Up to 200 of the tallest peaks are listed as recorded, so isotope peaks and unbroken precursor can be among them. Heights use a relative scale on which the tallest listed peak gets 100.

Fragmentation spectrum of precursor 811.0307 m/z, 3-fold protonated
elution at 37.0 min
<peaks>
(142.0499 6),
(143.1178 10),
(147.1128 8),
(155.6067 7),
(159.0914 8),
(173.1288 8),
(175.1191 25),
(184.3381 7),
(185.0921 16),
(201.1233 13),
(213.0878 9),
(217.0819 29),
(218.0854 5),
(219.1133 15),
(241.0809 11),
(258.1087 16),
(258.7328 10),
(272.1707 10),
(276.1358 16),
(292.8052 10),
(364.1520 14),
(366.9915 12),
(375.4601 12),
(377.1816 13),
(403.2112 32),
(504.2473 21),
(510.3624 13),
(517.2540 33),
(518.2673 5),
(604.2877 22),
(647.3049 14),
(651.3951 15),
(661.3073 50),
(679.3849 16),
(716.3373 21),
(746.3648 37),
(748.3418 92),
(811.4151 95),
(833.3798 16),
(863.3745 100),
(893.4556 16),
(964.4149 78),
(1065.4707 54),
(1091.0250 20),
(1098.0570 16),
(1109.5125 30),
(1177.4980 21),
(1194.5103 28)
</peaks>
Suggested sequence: VPSGYLESEFQETTDSGSNPMR
Estimated confidence: 0.99
Monoisotopic mass: 2430.0645 Da
Bonds covered: 13 of 21
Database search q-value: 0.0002
Order taken from the database: V1-Y5, L6-E7, S8-F10, P20-M21
Fragment ions: [(863.3745, "y8"), (748.3418, "y7"), (964.4149, "y9"), (1065.4707, "y10"), (661.3073, "y6"), (746.3648, "b7"), (517.2540, "y4"), (403.2112, "y3"), (1109.5125, "b10"), (217.0819, "internal-ES"), (1194.5103, "y11"), (175.1191, "y1"), (604.2877, "y5"), (1177.4980, "y11-NH3"), (504.2473, "b5"), (258.1087, "internal-QE"), (276.1358, "internal-FQ"), (185.0921, "internal-PS"), (364.1520, "internal-SEF"), (647.3049, "internal-PSGYLE"), (218.0854, "internal-ES isotope")]

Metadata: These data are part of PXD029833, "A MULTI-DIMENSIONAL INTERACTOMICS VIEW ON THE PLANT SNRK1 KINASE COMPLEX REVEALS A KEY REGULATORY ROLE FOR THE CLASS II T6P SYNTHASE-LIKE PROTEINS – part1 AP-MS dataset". Origin (species): Arabidopsis thaliana. The protease used was trypsin.